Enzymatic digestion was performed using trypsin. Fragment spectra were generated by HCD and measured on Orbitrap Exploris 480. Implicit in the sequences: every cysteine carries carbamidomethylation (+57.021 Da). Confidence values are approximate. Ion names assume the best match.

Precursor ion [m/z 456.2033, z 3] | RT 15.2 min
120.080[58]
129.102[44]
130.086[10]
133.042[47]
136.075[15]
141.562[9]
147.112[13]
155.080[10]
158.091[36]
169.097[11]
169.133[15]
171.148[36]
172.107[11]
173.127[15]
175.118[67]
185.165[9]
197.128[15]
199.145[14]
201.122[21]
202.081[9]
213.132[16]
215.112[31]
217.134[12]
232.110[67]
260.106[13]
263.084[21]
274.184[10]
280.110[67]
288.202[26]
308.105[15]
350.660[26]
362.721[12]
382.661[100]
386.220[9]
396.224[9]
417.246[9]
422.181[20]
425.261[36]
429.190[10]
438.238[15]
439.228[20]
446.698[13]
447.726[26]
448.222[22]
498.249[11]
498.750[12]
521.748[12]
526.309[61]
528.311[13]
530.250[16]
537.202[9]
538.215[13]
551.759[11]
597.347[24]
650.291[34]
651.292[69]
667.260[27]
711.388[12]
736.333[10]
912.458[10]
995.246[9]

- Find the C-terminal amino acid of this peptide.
  The residue is arginine (R).

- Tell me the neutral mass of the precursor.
  1365.588 Da; that is (m/z − 1.00728) times 3.

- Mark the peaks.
  175.118 y_1, 280.110 a_2, 526.309 y_4, 120.080 immonium F, 133.042 a_1, 425.261 y_3, 158.091 y_1-NH3, 288.202 y_2, 447.726 y_8-H2O²⁺, 597.347 y_5, 448.222 y_8-NH3²⁺, 530.250 y_9²⁺, 213.132 y_3²⁺, 308.105 b_2, 498.750 y_9-CH4SO²⁺+i, 711.388 y_6, 498.249 y_9-CH4SO²⁺, 912.458 y_8

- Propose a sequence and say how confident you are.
  1. CFM(+15.99)SNNATHLR (prob. 99%)

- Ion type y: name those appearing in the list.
  y1, y2, y3, y4, y5, y6, y8 and y9.

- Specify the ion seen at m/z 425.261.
  It is y_3 at m/z 425.261: the last 3 residues (HLR), charge 1+.

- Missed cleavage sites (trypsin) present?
  None present.